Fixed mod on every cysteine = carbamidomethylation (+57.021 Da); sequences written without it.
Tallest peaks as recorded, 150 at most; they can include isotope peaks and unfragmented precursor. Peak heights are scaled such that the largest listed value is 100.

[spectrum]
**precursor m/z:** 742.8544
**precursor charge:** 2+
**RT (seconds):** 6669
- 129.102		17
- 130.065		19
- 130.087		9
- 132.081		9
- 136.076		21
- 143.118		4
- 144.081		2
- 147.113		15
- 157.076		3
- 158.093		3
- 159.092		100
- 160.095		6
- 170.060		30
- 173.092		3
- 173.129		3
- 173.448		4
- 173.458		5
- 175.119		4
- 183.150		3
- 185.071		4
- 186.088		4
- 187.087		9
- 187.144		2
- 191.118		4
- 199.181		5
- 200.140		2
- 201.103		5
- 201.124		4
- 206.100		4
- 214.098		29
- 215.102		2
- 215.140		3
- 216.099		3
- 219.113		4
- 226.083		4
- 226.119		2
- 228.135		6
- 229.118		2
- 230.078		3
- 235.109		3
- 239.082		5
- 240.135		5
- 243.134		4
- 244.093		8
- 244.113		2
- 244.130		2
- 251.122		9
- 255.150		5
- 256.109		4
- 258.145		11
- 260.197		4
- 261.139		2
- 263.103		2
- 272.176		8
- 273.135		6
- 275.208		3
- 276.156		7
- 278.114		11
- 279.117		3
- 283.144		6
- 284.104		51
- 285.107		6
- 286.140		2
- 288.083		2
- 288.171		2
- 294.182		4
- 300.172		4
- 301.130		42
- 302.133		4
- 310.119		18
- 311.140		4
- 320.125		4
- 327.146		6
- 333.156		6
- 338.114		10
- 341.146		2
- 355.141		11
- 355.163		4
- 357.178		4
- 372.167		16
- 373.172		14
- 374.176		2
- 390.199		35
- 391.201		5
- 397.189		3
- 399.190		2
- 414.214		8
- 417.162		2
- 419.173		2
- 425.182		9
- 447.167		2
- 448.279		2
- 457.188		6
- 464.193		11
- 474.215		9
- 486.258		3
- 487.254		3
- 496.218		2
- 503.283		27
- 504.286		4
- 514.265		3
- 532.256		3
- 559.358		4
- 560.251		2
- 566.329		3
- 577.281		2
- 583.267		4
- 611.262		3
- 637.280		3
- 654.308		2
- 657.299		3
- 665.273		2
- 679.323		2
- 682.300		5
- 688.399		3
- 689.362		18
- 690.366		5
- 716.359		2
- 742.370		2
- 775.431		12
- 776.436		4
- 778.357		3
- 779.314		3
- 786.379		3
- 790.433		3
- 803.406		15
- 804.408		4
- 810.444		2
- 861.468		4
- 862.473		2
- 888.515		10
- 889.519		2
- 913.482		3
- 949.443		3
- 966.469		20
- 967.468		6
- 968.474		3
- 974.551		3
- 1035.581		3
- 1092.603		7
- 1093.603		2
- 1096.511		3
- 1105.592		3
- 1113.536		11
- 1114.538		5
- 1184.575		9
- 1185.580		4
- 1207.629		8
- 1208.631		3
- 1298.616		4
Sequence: WNAFYNWLNEK
Certainty: 99%
Mods: none; Chemical formula: C72H93N17O18; Theoretical neutral mass: 1483.6884 Da; Mass error: +3.9 ppm; Intensity explained: 60%; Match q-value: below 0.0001; Species: Fusobacterium nucleatum; Order taken from the database: none
Marked peaks: y(1)-H2O at 129.102; y(1)-NH3 at 130.087; immonium Y at 136.076; y(1) at 147.113; int(NA-CO) at 158.093; immonium W at 159.092; immonium W isotope at 160.095; int(NA) at 186.088; int(AF-CO) at 191.118; int(LN-CO) at 200.140; int(NE-CO) at 216.099; int(AF) at 219.113; int(NE-H2O) at 226.083; int(LN) at 228.135; int(NE) at 244.093; y(2)-H2O at 258.145; int(WL-CO) at 272.176; a(2) at 273.135; y(2) at 276.156; int(YN) at 278.114; int(YN) isotope at 279.117; int(FY-CO) at 283.144; b(2)-NH3 at 284.104; b(2)-NH3 isotope at 285.107; int(WL) at 300.172; b(2) at 301.130; b(2) isotope at 302.133; int(FY) at 311.140; int(NAF) at 333.156; b(3)-NH3 at 355.141; int(LNE) at 357.178; b(3) at 372.167; y(3) at 390.199; y(3) isotope at 391.201; int(NWL) at 414.214; int(FYN) at 425.182; int(YNW) at 464.193; y(4)-NH3 at 486.258; int(NAFY) at 496.218; y(4) at 503.283; y(4) isotope at 504.286; int(YNWL) at 577.281; int(FYNW) at 611.262; a(5) at 654.308; b(5)-NH3 at 665.273; b(5) at 682.300; y(5) at 689.362; y(5) isotope at 690.366; b(6)-NH3 at 779.314; y(6)-NH3 at 786.379; y(6) at 803.406; y(6) isotope at 804.408; y(7)-NH3 at 949.443; y(7) at 966.469; y(7) isotope at 967.468; y(7) 2nd isotope at 968.474; y(8)-NH3 at 1096.511; y(8) at 1113.536; y(8) isotope at 1114.538; y(9) at 1184.575; y(9) isotope at 1185.580; y(10) at 1298.616

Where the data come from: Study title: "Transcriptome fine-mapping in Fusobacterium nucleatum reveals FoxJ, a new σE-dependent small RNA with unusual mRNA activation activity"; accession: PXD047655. Biological source: Fusobacterium nucleatum subsp. nucleatum ATCC 23726. The study maps transcript 5' and 3' ends in Fusobacterium nucleatum and characterises FoxJ, a sigma E-dependent small RNA. Proteomics compared cells overexpressing FoxJ from a plasmid with empty-plasmid controls, by analysis of an excised SDS gel band and by label-free total proteome analysis. Sample details: strain: ATCC 23726; material: cells; genome: NZ_CP028109.1. Protease for the digest: trypsin. The instrument was Orbitrap Fusion, and the fragmentation method was HCD.